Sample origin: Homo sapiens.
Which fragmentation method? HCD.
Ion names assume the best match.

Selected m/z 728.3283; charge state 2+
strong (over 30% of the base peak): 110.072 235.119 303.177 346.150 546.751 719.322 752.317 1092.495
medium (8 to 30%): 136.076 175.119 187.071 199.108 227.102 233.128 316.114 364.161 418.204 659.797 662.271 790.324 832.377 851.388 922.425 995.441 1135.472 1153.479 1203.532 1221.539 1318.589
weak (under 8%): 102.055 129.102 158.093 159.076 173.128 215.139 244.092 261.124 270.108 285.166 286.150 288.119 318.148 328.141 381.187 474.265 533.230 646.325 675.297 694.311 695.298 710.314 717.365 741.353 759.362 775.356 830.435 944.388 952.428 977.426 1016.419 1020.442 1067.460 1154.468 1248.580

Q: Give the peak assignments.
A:
1092.50  y9
303.18  y2
719.32  prec-H2O(2+)
346.15  b3-H2O
235.12  b2
110.07  immonium H
546.75  y9(2+)
1318.59  y11
1221.54  y10
832.38  y7
227.10  internal PE
1135.47  b10-H2O
199.11  internal PE-CO
175.12  y1
418.20  y3
364.16  b3
659.80  y11(2+)
995.44  y8
1153.48  b10
1203.53  y10-H2O
662.27  y5
136.08  immonium Y
233.13  internal PY-CO
533.23  y4
102.06  immonium E
286.15  y2-NH3
244.09  internal DQ
775.36  y6
1020.44  b9-H2O
261.12  internal PY
675.30  internal PYGLED
285.17  y2-H2O
158.09  y1-NH3
977.43  y8-H2O

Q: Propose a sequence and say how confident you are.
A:
1) HPEPYGLEDDQR (secure)

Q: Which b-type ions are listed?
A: b2, b3 and b10.

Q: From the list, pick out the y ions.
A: y1, y2, y3, y4, y5, y6, y7, y8, y9, y10 and y11.

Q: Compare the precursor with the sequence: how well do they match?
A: Calculated m/z 728.3286 implies an error of -0.4 ppm.